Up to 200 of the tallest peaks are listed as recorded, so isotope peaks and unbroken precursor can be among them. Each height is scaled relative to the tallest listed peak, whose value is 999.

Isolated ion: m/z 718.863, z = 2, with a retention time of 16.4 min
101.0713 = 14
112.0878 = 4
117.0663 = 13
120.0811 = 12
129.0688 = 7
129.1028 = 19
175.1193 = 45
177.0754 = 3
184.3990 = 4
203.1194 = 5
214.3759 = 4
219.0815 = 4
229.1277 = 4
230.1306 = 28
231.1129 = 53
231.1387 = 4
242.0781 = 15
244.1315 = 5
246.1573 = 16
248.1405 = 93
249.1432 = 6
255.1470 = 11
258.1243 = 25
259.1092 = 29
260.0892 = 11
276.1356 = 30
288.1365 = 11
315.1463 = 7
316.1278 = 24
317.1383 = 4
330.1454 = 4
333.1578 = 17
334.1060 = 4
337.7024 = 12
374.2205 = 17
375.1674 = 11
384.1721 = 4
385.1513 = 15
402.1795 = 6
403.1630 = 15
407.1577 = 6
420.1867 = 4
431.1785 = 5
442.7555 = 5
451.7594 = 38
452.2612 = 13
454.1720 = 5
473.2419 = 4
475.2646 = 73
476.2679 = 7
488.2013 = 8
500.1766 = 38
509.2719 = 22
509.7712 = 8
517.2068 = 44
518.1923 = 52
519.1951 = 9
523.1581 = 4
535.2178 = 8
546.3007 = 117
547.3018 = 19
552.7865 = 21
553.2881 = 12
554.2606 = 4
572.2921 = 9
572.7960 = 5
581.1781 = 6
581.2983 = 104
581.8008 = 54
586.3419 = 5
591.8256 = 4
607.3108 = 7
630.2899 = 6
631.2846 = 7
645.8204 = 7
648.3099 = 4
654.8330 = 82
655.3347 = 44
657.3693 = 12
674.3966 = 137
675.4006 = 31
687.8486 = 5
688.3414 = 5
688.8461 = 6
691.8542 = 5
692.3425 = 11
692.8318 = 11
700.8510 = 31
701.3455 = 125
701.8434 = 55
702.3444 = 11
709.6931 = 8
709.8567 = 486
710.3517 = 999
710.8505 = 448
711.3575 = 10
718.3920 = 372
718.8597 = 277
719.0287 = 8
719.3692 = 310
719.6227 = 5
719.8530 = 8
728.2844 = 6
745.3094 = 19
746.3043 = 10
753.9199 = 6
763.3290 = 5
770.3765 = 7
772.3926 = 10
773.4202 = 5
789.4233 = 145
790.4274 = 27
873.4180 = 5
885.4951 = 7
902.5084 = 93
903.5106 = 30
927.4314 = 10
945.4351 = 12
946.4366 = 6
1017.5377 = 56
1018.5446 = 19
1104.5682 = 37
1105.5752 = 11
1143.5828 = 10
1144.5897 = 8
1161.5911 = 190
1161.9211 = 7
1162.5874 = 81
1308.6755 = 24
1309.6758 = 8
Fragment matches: 175.1193 y1; 246.1573 y2; 374.2205 y3; 475.2646 y4; 546.3007 y5; 674.3966 y6; 337.7024 y6^2+; 789.4233 y7; 902.5084 y8; 451.7594 y8^2+; 1017.5377 y9; 509.2719 y9^2+; 1104.5682 y10; 552.7865 y10^2+; 1161.5911 y11; 581.2983 y11^2+; 654.8330 y12^2+; 276.1356 b2; 333.1578 b3; 420.1867 b4; 535.2178 b5; 763.3290 b7; 229.1277 y2-NH3; 657.3693 y6-NH3; 772.3926 y7-NH3; 442.7555 y8-H2O^2+; 1143.5828 y11-H2O; 572.2921 y11-H2O^2+; 258.1243 b2-H2O; 259.1092 b2-NH3; 315.1463 b3-H2O; 316.1278 b3-NH3; 402.1795 b4-H2O; 403.1630 b4-NH3; 517.2068 b5-H2O; 518.1923 b5-NH3; 630.2899 b6-H2O; 873.4180 b8-H2O; 945.4351 b9-NH3; 101.0713 a1; 248.1405 a2; 709.8567 precursor-H2O^2+; 710.3517 precursor-NH3^2+; 718.8597 precursor^2+; 242.0781 int(GSD-H2O); 244.1315 int(DK); 260.0892 int(GSD); 407.1577 int(FGSD); 431.1785 int(SDLD); 112.0878 immonium R-NH3; 120.0811 immonium F; 249.1432 a2 isotope; 452.2612 y8^2+ isotope; 476.2679 y4 isotope; 509.7712 y9^2+ isotope; 519.1951 b5-NH3 isotope; 547.3018 y5 isotope; 553.2881 y10^2+ isotope; 572.7960 y11-H2O^2+ isotope; 581.8008 y11^2+ isotope; 655.3347 y12^2+ isotope; 675.4006 y6 isotope; 710.8505 precursor-NH3^2+ isotope; 711.3575 precursor-NH3^2+ 2nd isotope; 790.4274 y7 isotope; 903.5106 y8 isotope; 946.4366 b9-NH3 isotope; 1018.5446 y9 isotope; 1105.5752 y10 isotope; 1144.5897 y11-H2O isotope; 1162.5874 y11 isotope
Candidate: QFGSDLDKATQAR
Estimated probability: 99%
Modified residues: none; Calculated mass: 1435.7056 Da; Cleavages seen: 12 of 12; Residues whose order the peaks leave open: none

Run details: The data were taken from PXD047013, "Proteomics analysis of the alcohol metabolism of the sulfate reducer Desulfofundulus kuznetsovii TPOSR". This one is from Desulfofundulus sp. TPOSR. Digestion was done with trypsin. Instrument used: Orbitrap Exploris 480. Fragmentation used: HCD.